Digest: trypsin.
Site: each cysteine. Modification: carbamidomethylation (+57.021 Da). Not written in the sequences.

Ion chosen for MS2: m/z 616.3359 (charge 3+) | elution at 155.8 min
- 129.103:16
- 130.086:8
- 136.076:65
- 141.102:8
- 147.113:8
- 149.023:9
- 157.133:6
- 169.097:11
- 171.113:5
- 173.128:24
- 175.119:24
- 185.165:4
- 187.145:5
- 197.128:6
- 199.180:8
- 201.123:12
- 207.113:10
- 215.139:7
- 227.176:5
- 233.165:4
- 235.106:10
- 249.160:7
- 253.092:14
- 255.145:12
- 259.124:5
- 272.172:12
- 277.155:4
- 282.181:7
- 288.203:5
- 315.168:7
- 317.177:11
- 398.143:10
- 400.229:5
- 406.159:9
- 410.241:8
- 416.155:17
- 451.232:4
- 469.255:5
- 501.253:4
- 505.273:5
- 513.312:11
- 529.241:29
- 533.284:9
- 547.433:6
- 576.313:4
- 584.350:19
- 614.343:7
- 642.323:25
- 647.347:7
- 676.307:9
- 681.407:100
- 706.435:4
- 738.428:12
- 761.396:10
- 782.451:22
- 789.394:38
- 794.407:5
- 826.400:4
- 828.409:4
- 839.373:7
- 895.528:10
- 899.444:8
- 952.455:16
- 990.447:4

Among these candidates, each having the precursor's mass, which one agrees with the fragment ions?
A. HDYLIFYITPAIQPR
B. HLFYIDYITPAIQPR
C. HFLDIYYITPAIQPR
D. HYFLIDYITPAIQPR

A.

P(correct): 0.99
Peak annotations: 175.119 -> y1; 272.172 -> y2; 400.229 -> y3; 513.312 -> y4; 584.350 -> y5; 681.407 -> y6; 782.451 -> y7; 895.528 -> y8; 253.092 -> b2; 416.155 -> b3; 529.241 -> b4; 642.323 -> b5; 789.394 -> b6; 952.455 -> b7; 255.145 -> y2-NH3; 398.143 -> b3-H2O; 761.396 -> a6; 141.102 -> int PA-CO; 169.097 -> int PA; 187.145 -> int IT-CO; 197.128 -> int IT-H2O; 199.180 -> int LI-CO; 215.139 -> int IT; 227.176 -> int LI; 249.160 -> int YL-CO; 277.155 -> int YL; 282.181 -> int PAI; 410.241 -> int PAIQ; 136.076 -> imm Y